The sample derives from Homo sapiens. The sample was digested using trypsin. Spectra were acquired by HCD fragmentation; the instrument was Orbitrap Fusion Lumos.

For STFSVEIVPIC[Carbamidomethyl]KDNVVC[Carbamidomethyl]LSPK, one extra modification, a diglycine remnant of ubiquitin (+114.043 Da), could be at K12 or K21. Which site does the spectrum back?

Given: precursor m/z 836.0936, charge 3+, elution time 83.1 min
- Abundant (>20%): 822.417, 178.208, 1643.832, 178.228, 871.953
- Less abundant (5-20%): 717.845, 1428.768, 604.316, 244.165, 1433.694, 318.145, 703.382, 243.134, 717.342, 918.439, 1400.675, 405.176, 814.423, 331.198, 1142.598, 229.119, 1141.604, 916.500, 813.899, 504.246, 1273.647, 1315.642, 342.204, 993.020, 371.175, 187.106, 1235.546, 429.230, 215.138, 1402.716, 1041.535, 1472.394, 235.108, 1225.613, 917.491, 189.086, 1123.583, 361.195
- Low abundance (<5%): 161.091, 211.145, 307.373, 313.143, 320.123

With the modification at K12, the peptide reads STFSVEIVPIC[Carbamidomethyl]K[GG]DNVVC[Carbamidomethyl]LSPK. It is K12, and not K21, that fits y2 at 244.165, y5 at 604.316 and y6 at 703.382.

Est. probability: 0.99
Peak assignments: {"a2": 161.091, "b2": 189.086, "internal PI": 211.145, "internal EI-CO": 215.138, "internal VE": 229.119, "internal FS": 235.108, "internal EI": 243.134, "y2": 244.165, "b3-H2O": 318.145, "y3": 331.198, "internal VEI": 342.204, "internal PIC[Carbamidomethyl]": 371.175, "b4-H2O": 405.176, "b5-H2O": 504.246, "y5": 604.316, "y6": 703.382, "y11++": 717.342, "y11++ isotope": 717.845, "y13-NH3++": 813.899, "y13++": 822.417, "y14++": 871.953, "y8": 916.500, "y16++": 993.020, "y10": 1273.647, "y11": 1433.694, "y13": 1643.832}